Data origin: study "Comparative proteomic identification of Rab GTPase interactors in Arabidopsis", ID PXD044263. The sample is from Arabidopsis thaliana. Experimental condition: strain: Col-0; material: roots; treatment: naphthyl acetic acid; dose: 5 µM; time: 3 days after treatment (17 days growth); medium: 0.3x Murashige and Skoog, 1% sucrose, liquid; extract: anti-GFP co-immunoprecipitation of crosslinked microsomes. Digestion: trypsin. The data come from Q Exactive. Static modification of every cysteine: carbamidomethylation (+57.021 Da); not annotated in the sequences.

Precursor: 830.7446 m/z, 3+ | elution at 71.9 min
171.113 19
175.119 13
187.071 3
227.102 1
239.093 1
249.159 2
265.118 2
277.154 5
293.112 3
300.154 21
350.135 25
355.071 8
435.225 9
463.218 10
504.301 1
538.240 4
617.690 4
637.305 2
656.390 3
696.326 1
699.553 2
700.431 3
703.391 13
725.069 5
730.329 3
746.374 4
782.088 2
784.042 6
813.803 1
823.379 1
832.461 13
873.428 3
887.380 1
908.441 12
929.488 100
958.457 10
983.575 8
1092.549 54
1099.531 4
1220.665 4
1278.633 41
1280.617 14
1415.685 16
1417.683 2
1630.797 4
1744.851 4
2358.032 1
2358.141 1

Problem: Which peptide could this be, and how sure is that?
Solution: {"IGEYLVANSQHWYPEAQVMVR": "very high, 99%"}

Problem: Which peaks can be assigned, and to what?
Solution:
929.488	y8
1092.549	y9
1278.633	y10
350.135	int(GEY)
300.154	b3
171.113	b2
1415.685	y11
703.391	y6
175.119	y1
908.441	y15^2
463.218	b4
435.225	a4
277.154	int(YL)
1744.851	y14
1630.797	y13
187.071	int(GE)
293.112	int(EY)
265.118	int(EY-CO)
249.159	int(YL-CO)
227.102	int(PE)
504.301	y4